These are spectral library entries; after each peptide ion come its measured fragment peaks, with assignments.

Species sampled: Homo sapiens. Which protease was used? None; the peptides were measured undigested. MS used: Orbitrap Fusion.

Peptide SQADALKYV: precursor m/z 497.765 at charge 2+
84.04 : 2 Q-NH3 immonium
84.08 : 7 K-NH3 immonium
86.10 : 8 L/I immonium
105.07 : 17
118.09 : 4 y1
129.10 : 21
136.08 : 11 Y immonium
164.03 : 2
181.06 : 6
187.07 : 3 internal-AD
199.07 : 3 b2-NH3
200.10 : 4 internal-QA
216.10 : 22 b2
242.19 : 4 internal-LK
258.11 : 9 internal-ADA
281.15 : 9 y2
287.14 : 5 b3
343.20 : 2
369.14 : 2
371.19 : 4 internal-ADAL
402.16 : 2 b4
409.25 : 9 y3
488.76 : 2 precursor-H2O++
522.33 : 3 y4
586.29 : 6 b6
591.32 : 2
593.37 : 3 y5
662.35 : 7
683.42 : 10
708.39 : 9 y6
714.38 : 6 b7
779.43 : 36 y7
796.51 : 3
847.46 : 2
877.44 : 17 b8
889.48 : 2 y8-H2O
948.52 : 2
959.49 : 3
977.50 : 9
994.52 : 100 precursor
Assignment confidence: very strong

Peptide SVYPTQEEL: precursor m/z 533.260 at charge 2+
84.04 : 22 E-H2O immonium
86.10 : 50 L/I immonium
101.07 : 13 Q immonium
102.05 : 19 E immonium
132.10 : 45 y1
136.08 : 61 Y immonium
159.11 : 36 a2
187.11 : 22 b2
187.14 : 17
197.13 : 8
199.11 : 5 internal-PT
241.08 : 9
243.13 : 18 y2-H2O
309.16 : 9 internal-PTQ-H2O
327.17 : 12 internal-PTQ
350.17 : 21 b3
456.21 : 15 internal-PTQE
458.31 : 5
459.20 : 6
477.18 : 5
585.25 : 16 internal-PTQEE
619.28 : 9
676.33 : 14 b6
690.34 : 7
698.34 : 7 y6-H2O
702.38 : 8
716.35 : 50 y6
748.32 : 15
785.36 : 5
785.42 : 6
786.42 : 10
805.37 : 27 b7
850.42 : 27
879.41 : 31 y7
916.41 : 11 b8-H2O
917.40 : 8 b8-NH3
933.44 : 9
934.42 : 96 b8
1047.51 : 14
1064.55 : 100
Assignment confidence: very strong

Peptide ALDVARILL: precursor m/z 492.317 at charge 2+
86.10 : 44 L/I immonium
120.08 : 2
132.10 : 10 y1
143.12 : 2
157.13 : 33 a2
169.09 : 2
173.48 : 6
185.13 : 18 b2
187.11 : 5 internal-DV-CO
211.12 : 4
215.10 : 3 internal-DV
227.18 : 2 y2-H2O
245.19 : 4 y2
300.16 : 11 b3
310.19 : 2
370.23 : 2 b7++
399.22 : 2 b4
412.77 : 4
425.21 : 2
442.24 : 5 internal-DVAR
514.37 : 5 y4
527.33 : 2
555.33 : 2
585.41 : 22 y5
611.35 : 2
626.36 : 8 b6
668.41 : 3
684.48 : 23 y6
686.42 : 4
711.45 : 3 a7
739.45 : 19 b7
741.45 : 3
790.52 : 3
799.50 : 100 y7
834.55 : 2
852.53 : 35 b8
912.59 : 2 y8
966.62 : 15
983.43 : 10
983.63 : 37 precursor
Assignment confidence: very strong